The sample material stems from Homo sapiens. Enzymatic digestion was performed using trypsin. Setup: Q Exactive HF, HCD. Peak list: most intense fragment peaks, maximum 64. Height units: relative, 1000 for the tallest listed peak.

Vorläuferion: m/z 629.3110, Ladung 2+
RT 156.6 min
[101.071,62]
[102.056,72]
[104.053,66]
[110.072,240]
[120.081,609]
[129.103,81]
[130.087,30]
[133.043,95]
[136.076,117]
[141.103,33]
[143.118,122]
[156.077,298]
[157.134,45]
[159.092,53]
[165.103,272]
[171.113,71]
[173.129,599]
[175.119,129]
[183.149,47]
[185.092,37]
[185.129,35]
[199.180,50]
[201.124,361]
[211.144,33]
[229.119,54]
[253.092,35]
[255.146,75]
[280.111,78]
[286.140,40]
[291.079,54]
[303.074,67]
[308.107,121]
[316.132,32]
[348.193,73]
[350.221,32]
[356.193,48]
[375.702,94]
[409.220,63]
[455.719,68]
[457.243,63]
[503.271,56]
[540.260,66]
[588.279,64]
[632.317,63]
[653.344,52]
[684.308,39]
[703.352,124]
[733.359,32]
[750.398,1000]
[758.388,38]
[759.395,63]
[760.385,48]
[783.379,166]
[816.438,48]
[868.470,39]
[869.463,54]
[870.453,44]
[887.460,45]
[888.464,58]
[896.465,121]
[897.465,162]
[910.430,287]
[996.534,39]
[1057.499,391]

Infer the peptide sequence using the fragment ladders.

The precursor m/z of 629.3110 at charge 2+ translates to a neutral mass of 1256.607 Da.

Beginning at water plus a proton (19.018), read the y ions from the C-terminus:
y1 175.119: +156.101 = R
y3 409.220: +234.101 = maybe A + Y, or F + S, or H + P; order not shown
y4 540.260: +131.040 = M
y5 653.344: +113.084 = L/I
y6 750.398: +97.054 = P
y7 910.430: +160.032 = C(+57.02)
y8 1057.499: +147.069 = F
Going from the last y ion to the whole peptide (MH+): 200.12 = maybe L/I + S, or T + V; order not shown

b ladder, starting at 1.007 for a proton, read from the N-terminus:
b2 201.124: +200.117 = maybe L/I + S, or T + V; order not shown
b3 348.193: +147.069 = F

These singly charged ions give only part of the sequence: <200.117>FC[+57.0215]PLM<234.101>R. L stands for leucine or isoleucine, which have the same mass.

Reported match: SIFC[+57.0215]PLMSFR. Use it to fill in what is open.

- SI: calculated 200.116, observed 200.117
- SF: calculated 234.100, observed 234.101
Whole peptide: calculated 1256.605 Da, measured 1256.607.

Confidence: confident
Peak assignments: 175.119 [y1+] | 409.220 [y3+] | 540.260 [y4+] | 653.344 [y5+] | 750.398 [y6+] | 375.702 [y6++] | 910.430 [y7+] | 455.719 [y7++] | 1057.499 [y8+] | 201.124 [b2+] | 348.193 [b3+] | 173.129 [a2+] | 183.149 [internal PL-CO] | 211.144 [internal PL] | 280.111 [internal FC[+57.0215]-CO] | 308.107 [internal FC[+57.0215]] | 104.053 [imm. M] | 120.081 [imm. F] | 133.043 [imm. C(cam)]